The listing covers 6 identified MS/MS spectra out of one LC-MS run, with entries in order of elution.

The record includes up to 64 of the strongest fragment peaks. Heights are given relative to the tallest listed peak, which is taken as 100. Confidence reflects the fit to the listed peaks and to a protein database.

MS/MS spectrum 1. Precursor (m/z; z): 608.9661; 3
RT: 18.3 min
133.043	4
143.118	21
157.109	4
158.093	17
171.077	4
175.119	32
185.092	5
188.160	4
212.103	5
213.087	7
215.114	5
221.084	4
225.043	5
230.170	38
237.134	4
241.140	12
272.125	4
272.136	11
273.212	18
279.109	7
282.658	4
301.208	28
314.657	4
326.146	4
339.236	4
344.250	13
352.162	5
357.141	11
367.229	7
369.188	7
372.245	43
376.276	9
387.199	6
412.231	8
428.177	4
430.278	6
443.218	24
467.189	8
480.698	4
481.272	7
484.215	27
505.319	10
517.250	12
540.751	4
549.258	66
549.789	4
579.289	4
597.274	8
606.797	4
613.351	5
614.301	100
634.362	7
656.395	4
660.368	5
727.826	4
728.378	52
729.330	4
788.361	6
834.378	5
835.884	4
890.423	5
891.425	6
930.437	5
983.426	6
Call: (+229.16)-AAPSGDPDRDPGGGGGGR
Est. probability: 99%
Matched peaks:
133.043	4 = ?
143.118	21 = ?
157.109	4 = y1-H2O+
158.093	17 = y1-NH3+
171.077	4 = ?
175.119	32 = y1+
185.092	5 = int(PS)
188.160	4 = ?
212.103	5 = int(PGG)
213.087	7 = int(DP)
215.114	5 = y2-NH3+
221.084	4 = ?
225.043	5 = ?
230.170	38 = whole tag
237.134	4 = ?
241.140	12 = ?
272.125	4 = ?
272.136	11 = y3-NH3+
273.212	18 = a1+
279.109	7 = ?
282.658	4 = ?
301.208	28 = b1+
314.657	4 = ?
326.146	4 = int(PGGGG)
339.236	4 = ?
344.250	13 = a2+
352.162	5 = ?
357.141	11 = int(PSGD)
367.229	7 = ?
369.188	7 = int(PDR)
372.245	43 = b2+
376.276	9 = ?
387.199	6 = ?
412.231	8 = ?
428.177	4 = ?
430.278	6 = ?
443.218	24 = y10++
467.189	8 = ?
480.698	4 = ?
481.272	7 = ?
484.215	27 = int(DPDR)
505.319	10 = ?
517.250	12 = y7+
540.751	4 = ?
549.258	66 = y12++
549.789	4 = ?
579.289	4 = ?
597.274	8 = y8-NH3+
606.797	4 = ?
613.351	5 = b5+
614.301	100 = y8+
634.362	7 = ?
656.395	4 = ?
660.368	5 = ?
727.826	4 = ?
728.378	52 = b6+
729.330	4 = y9+
788.361	6 = ?
834.378	5 = ?
835.884	4 = ?
890.423	5 = ?
891.425	6 = ?
930.437	5 = ?
983.426	6 = y11-NH3+

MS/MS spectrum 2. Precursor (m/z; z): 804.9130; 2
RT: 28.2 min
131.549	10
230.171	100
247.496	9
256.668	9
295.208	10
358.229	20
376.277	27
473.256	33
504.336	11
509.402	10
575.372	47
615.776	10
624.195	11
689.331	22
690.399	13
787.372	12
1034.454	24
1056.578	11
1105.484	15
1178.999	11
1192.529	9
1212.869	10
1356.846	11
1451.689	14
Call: (+229.16)-QDTDTEDAQK(+229.16)
Est. probability: 99%
Matched peaks:
131.549	10 = ?
230.171	100 = whole tag
247.496	9 = ?
256.668	9 = ?
295.208	10 = ?
358.229	20 = b1+
376.277	27 = y1+
473.256	33 = b2+
504.336	11 = y2+
509.402	10 = ?
575.372	47 = y3+
615.776	10 = ?
624.195	11 = ?
689.331	22 = b4+
690.399	13 = y4+
787.372	12 = ?
1034.454	24 = b7+
1056.578	11 = ?
1105.484	15 = b8+
1178.999	11 = ?
1192.529	9 = ?
1212.869	10 = ?
1356.846	11 = ?
1451.689	14 = ?

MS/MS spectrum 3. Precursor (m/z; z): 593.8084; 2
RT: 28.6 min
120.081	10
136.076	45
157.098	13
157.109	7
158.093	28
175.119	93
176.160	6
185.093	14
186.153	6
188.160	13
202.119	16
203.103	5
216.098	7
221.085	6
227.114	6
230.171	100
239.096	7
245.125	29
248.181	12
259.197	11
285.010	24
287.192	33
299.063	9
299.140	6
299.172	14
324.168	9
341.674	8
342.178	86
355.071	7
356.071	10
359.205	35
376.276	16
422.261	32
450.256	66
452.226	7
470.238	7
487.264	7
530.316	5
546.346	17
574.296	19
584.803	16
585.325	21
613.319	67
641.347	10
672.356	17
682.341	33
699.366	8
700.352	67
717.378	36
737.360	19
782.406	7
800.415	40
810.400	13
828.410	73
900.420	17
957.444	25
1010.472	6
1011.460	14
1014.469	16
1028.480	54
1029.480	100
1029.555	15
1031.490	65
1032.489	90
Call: (+229.16)-GYYSQPSR
Est. probability: 99%
Matched peaks:
120.081	10 = ?
136.076	45 = imm(Y)
157.098	13 = int(PS-CO)
157.109	7 = y1-H2O+
158.093	28 = y1-NH3+
175.119	93 = y1+
176.160	6 = ?
185.093	14 = int(PS)
186.153	6 = ?
188.160	13 = ?
202.119	16 = ?
203.103	5 = ?
216.098	7 = int(SQ)
221.085	6 = ?
227.114	6 = ?
230.171	100 = whole tag
239.096	7 = ?
245.125	29 = y2-NH3+
248.181	12 = ?
259.197	11 = a1+
285.010	24 = ?
287.192	33 = b1+
299.063	9 = ?
299.140	6 = ?
299.172	14 = ?
324.168	9 = ?
341.674	8 = ?
342.178	86 = y3-NH3+
355.071	7 = ?
356.071	10 = ?
359.205	35 = y3+
376.276	16 = ?
422.261	32 = a2+
450.256	66 = b2+
452.226	7 = ?
470.238	7 = y4-NH3+
487.264	7 = y4+
530.316	5 = ?
546.346	17 = ?
574.296	19 = y5+
584.803	16 = precursor-H2O++
585.325	21 = a3+
613.319	67 = b3+
641.347	10 = ?
672.356	17 = a4+
682.341	33 = b4-H2O+
699.366	8 = ?
700.352	67 = b4+
717.378	36 = ?
737.360	19 = y6+
782.406	7 = ?
800.415	40 = a5+
810.400	13 = b5-H2O+
828.410	73 = b5+
900.420	17 = y7+
957.444	25 = ?
1010.472	6 = ?
1011.460	14 = ?
1014.469	16 = ?
1028.480	54 = ?
1029.480	100 = ?
1029.555	15 = ?
1031.490	65 = ?
1032.489	90 = ?

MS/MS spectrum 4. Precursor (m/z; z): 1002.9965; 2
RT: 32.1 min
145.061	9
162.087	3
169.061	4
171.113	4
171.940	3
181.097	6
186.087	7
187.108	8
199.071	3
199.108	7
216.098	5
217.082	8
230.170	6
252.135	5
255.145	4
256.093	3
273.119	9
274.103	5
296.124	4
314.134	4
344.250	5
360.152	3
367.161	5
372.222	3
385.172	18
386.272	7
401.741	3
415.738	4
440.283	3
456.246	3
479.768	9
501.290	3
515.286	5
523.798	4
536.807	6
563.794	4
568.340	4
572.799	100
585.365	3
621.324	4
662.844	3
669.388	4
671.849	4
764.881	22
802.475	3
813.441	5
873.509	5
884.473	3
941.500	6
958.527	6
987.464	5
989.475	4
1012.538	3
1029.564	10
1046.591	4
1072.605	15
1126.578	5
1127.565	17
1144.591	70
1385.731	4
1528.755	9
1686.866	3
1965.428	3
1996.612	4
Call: (+229.16)-RAQTGSAGADPTADVSGQS
Est. probability: 90%
Matched peaks:
145.061	9 = int(GS)
162.087	3 = ?
169.061	4 = ?
171.113	4 = int(PT-CO)
171.940	3 = ?
181.097	6 = int(PT-H2O)
186.087	7 = int(GQ)
187.108	8 = int(VS)
199.071	3 = ?
199.108	7 = int(PT)
216.098	5 = y2-H2O+
217.082	8 = y2-NH3+
230.170	6 = whole tag
252.135	5 = ?
255.145	4 = ?
256.093	3 = ?
273.119	9 = y3-H2O+
274.103	5 = y3-NH3+
296.124	4 = int(DPT-H2O)
314.134	4 = int(DPT)
344.250	5 = ?
360.152	3 = y4-H2O+
367.161	5 = ?
372.222	3 = ?
385.172	18 = int(ADPT)
386.272	7 = b1+
401.741	3 = ?
415.738	4 = ?
440.283	3 = b2-NH3+
456.246	3 = ?
479.768	9 = ?
501.290	3 = ?
515.286	5 = b9++
523.798	4 = ?
536.807	6 = ?
563.794	4 = b10-H2O++
568.340	4 = b3-NH3+
572.799	100 = b10++
585.365	3 = b3+
621.324	4 = b11++
662.844	3 = b12-H2O++
669.388	4 = b4-NH3+
671.849	4 = b12++
764.881	22 = b14++
802.475	3 = ?
813.441	5 = b6-NH3+
873.509	5 = ?
884.473	3 = b7-NH3+
941.500	6 = b8-NH3+
958.527	6 = b8+
987.464	5 = ?
989.475	4 = ?
1012.538	3 = b9-NH3+
1029.564	10 = b9+
1046.591	4 = ?
1072.605	15 = ?
1126.578	5 = b10-H2O+
1127.565	17 = b10-NH3+
1144.591	70 = b10+
1385.731	4 = ?
1528.755	9 = b14+
1686.866	3 = ?
1965.428	3 = ?
1996.612	4 = ?

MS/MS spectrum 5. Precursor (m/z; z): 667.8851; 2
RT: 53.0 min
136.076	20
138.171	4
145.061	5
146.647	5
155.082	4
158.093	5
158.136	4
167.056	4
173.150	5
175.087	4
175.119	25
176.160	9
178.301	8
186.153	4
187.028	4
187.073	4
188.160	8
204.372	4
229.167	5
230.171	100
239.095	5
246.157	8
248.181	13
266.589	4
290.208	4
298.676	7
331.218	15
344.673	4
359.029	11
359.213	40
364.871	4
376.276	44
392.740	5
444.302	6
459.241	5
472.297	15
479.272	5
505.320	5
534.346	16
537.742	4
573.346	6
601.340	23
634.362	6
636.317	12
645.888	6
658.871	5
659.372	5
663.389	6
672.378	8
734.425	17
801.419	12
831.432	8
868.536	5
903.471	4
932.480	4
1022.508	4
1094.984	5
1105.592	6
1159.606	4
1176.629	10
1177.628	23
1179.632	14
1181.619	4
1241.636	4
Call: (+229.16)-ELEAEGTK(+229.16)
Est. probability: 99%
Matched peaks:
136.076	20 = ?
138.171	4 = ?
145.061	5 = ?
146.647	5 = ?
155.082	4 = ?
158.093	5 = ?
158.136	4 = ?
167.056	4 = ?
173.150	5 = ?
175.087	4 = ?
175.119	25 = ?
176.160	9 = ?
178.301	8 = ?
186.153	4 = ?
187.028	4 = ?
187.073	4 = ?
188.160	8 = ?
204.372	4 = ?
229.167	5 = ?
230.171	100 = whole tag
239.095	5 = ?
246.157	8 = ?
248.181	13 = ?
266.589	4 = ?
290.208	4 = ?
298.676	7 = ?
331.218	15 = a1+
344.673	4 = ?
359.029	11 = ?
359.213	40 = b1+
364.871	4 = ?
376.276	44 = y1+
392.740	5 = ?
444.302	6 = a2+
459.241	5 = ?
472.297	15 = b2+
479.272	5 = ?
505.320	5 = ?
534.346	16 = y3+
537.742	4 = ?
573.346	6 = a3+
601.340	23 = b3+
634.362	6 = ?
636.317	12 = ?
645.888	6 = ?
658.871	5 = ?
659.372	5 = precursor-NH3++
663.389	6 = y4+
672.378	8 = b4+
734.425	17 = y5+
801.419	12 = b5+
831.432	8 = ?
868.536	5 = ?
903.471	4 = ?
932.480	4 = ?
1022.508	4 = ?
1094.984	5 = ?
1105.592	6 = ?
1159.606	4 = ?
1176.629	10 = ?
1177.628	23 = ?
1179.632	14 = ?
1181.619	4 = ?
1241.636	4 = ?

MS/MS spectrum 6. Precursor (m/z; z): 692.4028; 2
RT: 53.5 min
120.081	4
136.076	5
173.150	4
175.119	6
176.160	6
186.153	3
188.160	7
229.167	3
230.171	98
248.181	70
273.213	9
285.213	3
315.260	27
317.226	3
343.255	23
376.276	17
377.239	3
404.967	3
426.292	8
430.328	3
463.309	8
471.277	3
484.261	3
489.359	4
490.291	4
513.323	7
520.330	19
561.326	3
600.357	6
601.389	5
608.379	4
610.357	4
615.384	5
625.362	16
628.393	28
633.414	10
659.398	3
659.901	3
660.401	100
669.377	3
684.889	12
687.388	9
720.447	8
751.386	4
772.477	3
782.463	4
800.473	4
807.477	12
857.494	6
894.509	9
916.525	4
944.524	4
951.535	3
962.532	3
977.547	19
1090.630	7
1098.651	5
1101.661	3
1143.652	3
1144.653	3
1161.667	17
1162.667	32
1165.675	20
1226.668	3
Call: (+229.16)-LM(+15.99)SSSLGSK(+229.16)
Est. probability: 99%
Matched peaks:
120.081	4 = ?
136.076	5 = ?
173.150	4 = ?
175.119	6 = ?
176.160	6 = ?
186.153	3 = ?
188.160	7 = ?
229.167	3 = ?
230.171	98 = whole tag
248.181	70 = ?
273.213	9 = ?
285.213	3 = ?
315.260	27 = a1+
317.226	3 = ?
343.255	23 = b1+
376.276	17 = y1+
377.239	3 = ?
404.967	3 = ?
426.292	8 = b2-CH4SO+
430.328	3 = ?
463.309	8 = y2+
471.277	3 = ?
484.261	3 = ?
489.359	4 = ?
490.291	4 = b2+
513.323	7 = b3-CH4SO+
520.330	19 = y3+
561.326	3 = ?
600.357	6 = b4-CH4SO+
601.389	5 = ?
608.379	4 = ?
610.357	4 = ?
615.384	5 = ?
625.362	16 = ?
628.393	28 = ?
633.414	10 = y4+
659.398	3 = ?
659.901	3 = ?
660.401	100 = precursor-CH4SO++
669.377	3 = ?
684.889	12 = ?
687.388	9 = b5-CH4SO+
720.447	8 = y5+
751.386	4 = b5+
772.477	3 = ?
782.463	4 = ?
800.473	4 = b6-CH4SO+
807.477	12 = y6+
857.494	6 = b7-CH4SO+
894.509	9 = y7+
916.525	4 = ?
944.524	4 = b8-CH4SO+
951.535	3 = ?
962.532	3 = ?
977.547	19 = y8-CH4SO+
1090.630	7 = ?
1098.651	5 = ?
1101.661	3 = ?
1143.652	3 = ?
1144.653	3 = ?
1161.667	17 = ?
1162.667	32 = ?
1165.675	20 = ?
1226.668	3 = ?

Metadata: The sample was taken from Mus musculus. Sample details: material: spinal cord, Triton X-100 insoluble fraction; extract: 0.5% Triton X-100 insoluble fraction. Proteins were subjected to digestion with trypsin. Note that the instrument was Orbitrap Fusion Lumos.